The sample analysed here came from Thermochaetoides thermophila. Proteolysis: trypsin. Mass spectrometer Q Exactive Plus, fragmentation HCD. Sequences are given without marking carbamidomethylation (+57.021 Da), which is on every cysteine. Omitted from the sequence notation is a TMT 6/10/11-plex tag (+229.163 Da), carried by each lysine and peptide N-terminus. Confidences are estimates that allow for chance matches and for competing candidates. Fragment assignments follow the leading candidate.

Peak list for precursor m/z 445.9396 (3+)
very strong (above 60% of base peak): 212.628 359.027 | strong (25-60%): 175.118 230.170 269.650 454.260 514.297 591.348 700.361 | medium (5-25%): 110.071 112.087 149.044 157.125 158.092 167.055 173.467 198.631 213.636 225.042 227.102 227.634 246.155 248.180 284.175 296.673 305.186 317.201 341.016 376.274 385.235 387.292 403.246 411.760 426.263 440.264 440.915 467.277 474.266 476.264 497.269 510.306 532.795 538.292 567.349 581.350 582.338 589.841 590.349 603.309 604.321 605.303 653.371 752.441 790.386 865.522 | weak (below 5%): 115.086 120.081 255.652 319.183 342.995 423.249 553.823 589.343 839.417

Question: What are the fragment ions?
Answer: 175.118 -> y1 +R, 514.297 -> y4 +PLE, 385.235 -> y6^2+ +VR, 510.306 -> y8^2+ +HI, 317.201 -> b1 +S, 454.260 -> b2 +H, 227.634 -> b2^2+, 567.349 -> b3 +I, 284.175 -> b3^2+, 411.760 -> b5^2+ +VR, 581.350 -> b8^2+ +PLE, 158.092 -> y1-NH3, 497.269 -> y4-NH3, 653.371 -> y5-NH3, 752.441 -> y6-NH3, 865.522 -> y7-NH3, 403.246 -> b5-NH3^2+, 426.263 -> a2, 440.264 -> parent-NH3^3+, 110.071 -> immonium H, 112.087 -> immonium R-NH3, 230.170 -> tag ion

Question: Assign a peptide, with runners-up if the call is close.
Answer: SHIVRPLER - 98%

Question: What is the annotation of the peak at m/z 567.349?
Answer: Assignment for m/z 567.349: b3, i.e. the first 3 residues (SHI), charge 1+.